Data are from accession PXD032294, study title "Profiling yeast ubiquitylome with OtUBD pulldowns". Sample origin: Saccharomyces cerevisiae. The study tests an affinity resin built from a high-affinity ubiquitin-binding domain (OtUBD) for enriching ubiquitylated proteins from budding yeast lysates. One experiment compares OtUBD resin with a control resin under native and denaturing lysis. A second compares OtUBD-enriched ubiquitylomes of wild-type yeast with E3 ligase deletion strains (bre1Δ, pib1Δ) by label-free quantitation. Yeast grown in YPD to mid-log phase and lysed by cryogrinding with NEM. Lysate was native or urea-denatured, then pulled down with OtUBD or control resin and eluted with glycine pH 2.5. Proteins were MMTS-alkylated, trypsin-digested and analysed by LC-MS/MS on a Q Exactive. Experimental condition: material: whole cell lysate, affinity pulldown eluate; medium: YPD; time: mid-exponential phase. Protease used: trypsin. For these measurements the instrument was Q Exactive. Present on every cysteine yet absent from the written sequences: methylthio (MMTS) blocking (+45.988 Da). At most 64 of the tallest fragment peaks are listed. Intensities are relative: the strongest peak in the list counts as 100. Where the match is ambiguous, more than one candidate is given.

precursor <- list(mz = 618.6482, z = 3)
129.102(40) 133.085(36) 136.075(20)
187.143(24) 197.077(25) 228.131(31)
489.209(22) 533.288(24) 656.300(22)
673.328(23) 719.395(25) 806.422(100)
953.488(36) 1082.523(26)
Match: NLNM(ox)ALVEFSSVESAVK
Est. probability: 99%
Formula: C80H132N20O28S
Precursor error: -0.7 ppm
Explained intensity: 77%
Bond coverage: 8 of 16
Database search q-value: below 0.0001
Protein match: Protein JSN1 (JSN1, P47135)
Position in protein: 386-402
Protein's organism: Saccharomyces cerevisiae
Neutral mass: 1852.923 Da
Marked peaks:
129.102(40)(y1-H2O) 133.085(36)(n/a) 136.075(20)(n/a)
187.143(24)(n/a) 197.077(25)(n/a) 228.131(31)(b2)
489.209(22)(b4) 533.288(24)(y5) 656.300(22)(b6-NH3)
673.328(23)(b6) 719.395(25)(y7) 806.422(100)(y8)
953.488(36)(y9) 1082.523(26)(y10)